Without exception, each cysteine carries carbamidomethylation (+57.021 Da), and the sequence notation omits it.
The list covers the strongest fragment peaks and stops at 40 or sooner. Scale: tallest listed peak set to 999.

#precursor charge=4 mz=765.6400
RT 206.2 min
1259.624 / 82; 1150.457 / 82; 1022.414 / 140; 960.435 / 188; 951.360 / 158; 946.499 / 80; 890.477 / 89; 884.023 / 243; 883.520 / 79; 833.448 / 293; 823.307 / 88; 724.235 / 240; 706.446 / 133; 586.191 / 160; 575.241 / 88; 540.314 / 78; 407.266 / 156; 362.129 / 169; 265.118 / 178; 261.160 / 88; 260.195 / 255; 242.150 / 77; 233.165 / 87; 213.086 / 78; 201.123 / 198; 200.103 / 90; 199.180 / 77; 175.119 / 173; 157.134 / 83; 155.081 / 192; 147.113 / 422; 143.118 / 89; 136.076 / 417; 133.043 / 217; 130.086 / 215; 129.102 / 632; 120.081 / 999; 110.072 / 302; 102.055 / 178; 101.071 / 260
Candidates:
* QACEDHVQAQILPFREDSLDSVLFLK selected as M+1 (confidence 60%)
Interpreted peaks: 101.071 is a(1); 102.055 is imm. E; 110.072 is imm. H; 120.081 is imm. F; 129.102 is y(1)-H2O; 130.086 is y(1)-NH3; 133.043 is imm. C(cam); 147.113 is y(1); 200.103 is b(2); 201.123 is internal SL; 233.165 is internal LF-CO; 242.150 is internal QI; 260.195 is y(2); 261.160 is internal LF; 362.129 is b(6)-H2O^2; 407.266 is y(3); 575.241 is b(10)-H2O^2; 586.191 is b(5)-H2O; 706.446 is y(6); 724.235 is b(6)-NH3; 823.307 is b(7)-NH3; 833.448 is y(14)^2; 951.360 is b(8)-NH3; 1022.414 is b(9)-NH3; 1150.457 is b(10)-NH3

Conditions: organism=Homo sapiens. Conditions of this sample: strain: HUVEC (primary human umbilical vein endothelial cells); material: endothelial cells; treatment: interleukin 1-beta; extract: nuclear protein fraction; method: label-free DDA, Q Exactive. For digestion, trypsin was used. Peptide fragmentation: HCD.